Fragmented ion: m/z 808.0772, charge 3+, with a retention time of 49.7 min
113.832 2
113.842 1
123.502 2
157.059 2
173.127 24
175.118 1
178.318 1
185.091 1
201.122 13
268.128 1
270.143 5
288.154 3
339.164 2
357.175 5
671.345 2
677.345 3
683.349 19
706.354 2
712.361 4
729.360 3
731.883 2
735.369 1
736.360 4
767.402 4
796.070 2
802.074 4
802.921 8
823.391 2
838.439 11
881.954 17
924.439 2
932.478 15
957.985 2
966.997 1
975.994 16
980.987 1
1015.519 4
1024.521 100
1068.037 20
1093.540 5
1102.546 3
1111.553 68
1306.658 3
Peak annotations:
y1 175.118
y6 736.360
y7 823.391
y8 924.439
y12 1306.658
y13++ 731.883
y14++ 767.402
y15++ 802.921
y16++ 838.439
y17++ 881.954
y18++ 932.478
y19++ 975.994
y20++ 1024.521
y21++ 1068.037
y21+++ 712.361
y22++ 1111.553
b2 201.122
b3 288.154
y4-NH3++ 268.128
y19-H2O++ 966.997
y20-H2O++ 1015.519
y22-H2O++ 1102.546
b3-H2O 270.143
b4-H2O 357.175
a2 173.127
prec-H2O+++ 802.074
int. SP 185.091
Rank 1: SLSSPSTSAAARPALTTSPSFTER
Reliability: 0.99
Mods: none
Formula: C102H168N30O38
Share of listed intensity explained: 88%
Cleavages seen: 15 of 23
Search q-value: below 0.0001
Protein: protein O-GlcNAc transferase (FGENESH: predicted gene_9.446, A0A0K3CHU9)
Species: Rhodotorula toruloides
Specificity: one end was not made by the enzyme
Order taken from the database: S1-L2, P13-T16, P19-E23

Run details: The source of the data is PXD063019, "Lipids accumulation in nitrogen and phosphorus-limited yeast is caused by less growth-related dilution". The study's record names Yarrowia lipolytica and Rhodotorula toruloides. The digesting enzyme was trypsin. Fragment ions were generated by HCD.